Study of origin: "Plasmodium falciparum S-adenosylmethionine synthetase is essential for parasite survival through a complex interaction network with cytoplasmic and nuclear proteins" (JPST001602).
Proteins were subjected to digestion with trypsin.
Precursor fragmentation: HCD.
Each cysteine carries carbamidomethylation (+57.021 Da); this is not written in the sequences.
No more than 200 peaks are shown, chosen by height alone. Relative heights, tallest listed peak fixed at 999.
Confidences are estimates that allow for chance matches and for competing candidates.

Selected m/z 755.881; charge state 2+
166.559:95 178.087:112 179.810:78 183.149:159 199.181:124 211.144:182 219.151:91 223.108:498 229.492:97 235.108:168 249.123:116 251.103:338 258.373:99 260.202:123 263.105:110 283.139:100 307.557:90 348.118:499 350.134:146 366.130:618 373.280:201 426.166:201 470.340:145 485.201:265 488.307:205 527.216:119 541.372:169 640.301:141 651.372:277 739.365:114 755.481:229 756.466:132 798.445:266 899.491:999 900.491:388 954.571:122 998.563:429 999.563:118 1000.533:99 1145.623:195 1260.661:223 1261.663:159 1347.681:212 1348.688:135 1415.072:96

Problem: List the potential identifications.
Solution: YSDFVTFYDLLK (prob. 99%)

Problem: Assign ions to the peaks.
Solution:
- y3, 373.280
- y4, 488.307
- y5, 651.372
- y6, 798.445
- y7, 899.491
- y8, 998.563
- y9, 1145.623
- y10, 1260.661
- y11, 1347.681
- b2, 251.103
- b3, 366.130
- b3-H2O, 348.118
- a2, 223.108
- internal TF, 249.123
- internal SDF, 350.134
- internal FYD, 426.166
- internal TFYD, 527.216
- y7 isotope, 900.491
- y8 isotope, 999.563
- y10 isotope, 1261.663
- y11 isotope, 1348.688

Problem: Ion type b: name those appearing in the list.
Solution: b2 and b3.

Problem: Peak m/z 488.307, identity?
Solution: m/z 488.307 corresponds to y4, i.e. the last 4 residues (DLLK), charge 1+.

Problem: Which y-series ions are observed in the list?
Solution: y3, y4, y5, y6, y7, y8, y9, y10 and y11.